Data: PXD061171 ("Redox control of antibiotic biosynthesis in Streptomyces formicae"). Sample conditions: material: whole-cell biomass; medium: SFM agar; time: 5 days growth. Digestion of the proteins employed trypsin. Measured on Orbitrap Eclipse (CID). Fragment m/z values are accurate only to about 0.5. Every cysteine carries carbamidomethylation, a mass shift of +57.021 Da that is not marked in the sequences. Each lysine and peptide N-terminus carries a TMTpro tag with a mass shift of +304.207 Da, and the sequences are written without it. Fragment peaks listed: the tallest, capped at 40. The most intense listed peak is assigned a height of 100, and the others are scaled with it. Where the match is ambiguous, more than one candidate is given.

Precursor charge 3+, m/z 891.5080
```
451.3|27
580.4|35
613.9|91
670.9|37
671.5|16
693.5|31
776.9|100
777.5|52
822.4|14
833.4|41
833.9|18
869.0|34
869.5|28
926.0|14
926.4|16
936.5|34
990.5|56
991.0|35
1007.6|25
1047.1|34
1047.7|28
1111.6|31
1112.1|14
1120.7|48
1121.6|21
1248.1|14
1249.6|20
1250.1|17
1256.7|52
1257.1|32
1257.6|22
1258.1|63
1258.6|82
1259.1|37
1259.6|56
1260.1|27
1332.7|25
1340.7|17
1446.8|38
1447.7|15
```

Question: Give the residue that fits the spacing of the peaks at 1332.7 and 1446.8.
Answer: Observed 114.1, residue mass 114.0, matched to asparagine (N).

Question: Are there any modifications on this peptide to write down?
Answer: No modifications to list.

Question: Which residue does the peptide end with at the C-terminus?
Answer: The residue is lysine (K).

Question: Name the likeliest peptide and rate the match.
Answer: {"NFLKDNPDLANEIEK": "99%"}

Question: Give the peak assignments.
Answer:
451.3,y1
580.4,y2
613.9,b5^2
670.9,b6^2
693.5,y3
776.9,b8^2
822.4,y4
833.4,b9^2
869.0,b10^2
926.4,b11^2
936.5,y5
990.5,b12^2
1007.6,y6
1047.1,b13^2
1111.6,b14^2
1120.7,y7
1121.6,y7 13C
1332.7,y9
1340.7,b6
1446.8,y10
1447.7,y10 13C

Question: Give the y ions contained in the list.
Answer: y1, y2, y3, y4, y5, y6, y7, y9 and y10.

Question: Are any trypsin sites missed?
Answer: 1 (after K4).

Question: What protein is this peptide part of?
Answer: Protein RecA (recA, A0ABY3WGF8), residues 307 to 321.

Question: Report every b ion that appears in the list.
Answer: b5, b6, b8, b9, b10, b11, b12, b13 and b14.